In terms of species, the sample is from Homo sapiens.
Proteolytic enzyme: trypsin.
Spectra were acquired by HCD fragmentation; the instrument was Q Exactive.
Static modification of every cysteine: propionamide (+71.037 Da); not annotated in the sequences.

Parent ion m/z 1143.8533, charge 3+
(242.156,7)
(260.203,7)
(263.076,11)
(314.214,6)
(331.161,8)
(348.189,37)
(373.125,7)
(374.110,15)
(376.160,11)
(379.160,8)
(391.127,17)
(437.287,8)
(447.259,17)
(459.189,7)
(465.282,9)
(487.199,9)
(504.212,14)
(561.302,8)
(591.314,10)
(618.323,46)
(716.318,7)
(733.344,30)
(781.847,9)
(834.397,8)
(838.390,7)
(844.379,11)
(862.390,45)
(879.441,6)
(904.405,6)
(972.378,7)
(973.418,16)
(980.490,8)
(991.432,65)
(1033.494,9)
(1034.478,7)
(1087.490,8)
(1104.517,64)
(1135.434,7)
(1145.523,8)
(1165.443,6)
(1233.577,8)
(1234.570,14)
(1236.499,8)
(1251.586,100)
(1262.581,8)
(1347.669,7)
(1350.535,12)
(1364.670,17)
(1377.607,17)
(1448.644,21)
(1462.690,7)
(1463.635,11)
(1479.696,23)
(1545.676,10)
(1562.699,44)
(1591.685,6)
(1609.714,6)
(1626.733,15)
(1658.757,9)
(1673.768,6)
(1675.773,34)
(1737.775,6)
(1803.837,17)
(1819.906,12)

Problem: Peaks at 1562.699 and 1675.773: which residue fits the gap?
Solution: Observed difference: 113.074. Matching residue: leucine or isoleucine (L/I). Residue mass: 113.084.

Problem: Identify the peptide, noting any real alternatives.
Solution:
1. IVTNYFSAHDNDANLQM[Oxidation]DIFLEEDGNVNSK, firm

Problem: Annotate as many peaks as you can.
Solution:
ion	m/z
y3	348.189
y4	447.259
y5	561.302
y6	618.323
y7	733.344
y8	862.390
y9	991.432
y10	1104.517
y11	1251.586
y12	1364.670
y13	1479.696
y14	1626.733
b5	591.314
b11	1262.581
b12	1377.607
b13	1448.644
b14	1562.699
b14^2	781.847
b15	1675.773
b15^2	838.390
b16	1803.837
y3-NH3	331.161
y7-NH3	716.318
y8-H2O	844.379
y9-H2O	973.418
y10-NH3	1087.490
y11-H2O	1233.577
y11-NH3	1234.570
y14-NH3	1609.714
y15-NH3	1737.775
TNY internal	379.160
QM[Oxidation]D internal	391.127
LQM[Oxidation]D internal	504.212